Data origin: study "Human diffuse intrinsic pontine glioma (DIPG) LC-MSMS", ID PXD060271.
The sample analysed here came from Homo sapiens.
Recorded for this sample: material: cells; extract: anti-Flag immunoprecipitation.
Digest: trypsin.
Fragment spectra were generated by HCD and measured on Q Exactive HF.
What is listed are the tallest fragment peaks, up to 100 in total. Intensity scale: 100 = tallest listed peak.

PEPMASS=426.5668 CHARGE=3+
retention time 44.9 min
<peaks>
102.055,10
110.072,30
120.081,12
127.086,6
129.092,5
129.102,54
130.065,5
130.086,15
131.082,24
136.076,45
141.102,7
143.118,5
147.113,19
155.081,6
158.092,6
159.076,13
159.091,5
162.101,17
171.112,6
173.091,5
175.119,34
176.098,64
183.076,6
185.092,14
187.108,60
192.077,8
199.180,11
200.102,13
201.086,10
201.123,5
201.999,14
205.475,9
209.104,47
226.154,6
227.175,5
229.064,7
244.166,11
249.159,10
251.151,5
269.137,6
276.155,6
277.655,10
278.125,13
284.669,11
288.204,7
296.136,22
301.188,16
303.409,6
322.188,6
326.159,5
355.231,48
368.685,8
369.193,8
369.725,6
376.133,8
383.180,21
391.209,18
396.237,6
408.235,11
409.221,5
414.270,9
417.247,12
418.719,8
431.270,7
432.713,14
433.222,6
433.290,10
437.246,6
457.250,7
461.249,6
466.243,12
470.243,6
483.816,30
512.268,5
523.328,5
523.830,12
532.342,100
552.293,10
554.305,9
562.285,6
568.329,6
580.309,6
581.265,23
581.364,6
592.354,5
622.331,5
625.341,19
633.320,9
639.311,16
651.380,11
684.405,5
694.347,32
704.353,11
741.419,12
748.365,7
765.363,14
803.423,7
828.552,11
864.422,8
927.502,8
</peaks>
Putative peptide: RH(cam)WGGNVLGPK
Confidence: 45%
Runners-up: (cam)-RHWGGNVLGPK (25%)
These differ only in where the modification sits.
Marked peaks (first sequence): imm H (110.072), y1-H2O (129.102), y1-NH3 (130.086), y1 (147.113), imm W (159.091), b2++ (176.098), y2-H2O (226.154), y2 (244.166), b3++ (269.137), y3 (301.188), b5++ (326.159), b6++ (383.180), y4 (414.270), b7++ (432.713), y7 (684.405), y8 (741.419), b6 (765.363), b7 (864.422), y9 (927.502)